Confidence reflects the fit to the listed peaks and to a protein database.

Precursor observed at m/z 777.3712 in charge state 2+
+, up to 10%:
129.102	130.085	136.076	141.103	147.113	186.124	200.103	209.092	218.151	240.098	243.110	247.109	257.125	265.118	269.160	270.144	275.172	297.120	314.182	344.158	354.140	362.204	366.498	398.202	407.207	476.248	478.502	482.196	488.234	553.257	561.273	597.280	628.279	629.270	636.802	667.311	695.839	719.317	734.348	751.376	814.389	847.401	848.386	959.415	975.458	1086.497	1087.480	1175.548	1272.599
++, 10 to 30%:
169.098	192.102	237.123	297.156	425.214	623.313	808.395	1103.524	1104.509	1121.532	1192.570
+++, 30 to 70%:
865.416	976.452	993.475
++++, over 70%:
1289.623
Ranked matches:
1) YTPAQQGGQFNSGAK | firm, 99%
PTMs: none
Elemental formula: C67H100N20O23
Explained intensity: 90%
Backbone bonds with an ion: 14 of 14
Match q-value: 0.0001
Neutral mass: 1552.728 Da
Order not fixed by the main ion series: none
Peak labels:
mz,ion
1289.623,y13
865.416,y9
993.475,y10
976.452,y10-NH3
1192.570,y12
297.156,internal-PAQ
1104.509,y11-NH3
1103.524,y11-H2O
1121.532,y11
237.123,a2
808.395,y8
169.098,internal-PA
623.313,y6
425.214,internal-PAQQ
141.103,internal-PA-CO
636.802,y13-NH3²⁺
476.248,y5
136.076,imm(Y)
362.204,y4
275.172,y3
975.458,y10-H2O
848.386,y9-NH3
147.113,y1
265.118,b2
129.102,y1-H2O
1175.548,y12-NH3
257.125,internal-QQ
751.376,y7
200.103,internal-AQ
1272.599,y13-NH3
695.839,y14²⁺
847.401,y9-H2O
218.151,y2
243.110,internal-QGG
130.085,y1-NH3
488.234,y10-H2O²⁺
247.109,b2-H2O
734.348,y7-NH3
398.202,internal-TPAQ
344.158,b3-H2O
270.144,internal-TPA

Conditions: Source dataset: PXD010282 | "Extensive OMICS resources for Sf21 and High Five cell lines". Organisms in this study: Spodoptera frugiperda and Trichoplusia ni. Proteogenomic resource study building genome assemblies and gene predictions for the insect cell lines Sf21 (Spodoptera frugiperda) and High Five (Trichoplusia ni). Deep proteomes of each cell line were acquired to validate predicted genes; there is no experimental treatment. The peptides come from proteins digested with trypsin. Fragments with a clear isotope pattern were recalculated as singly charged ions.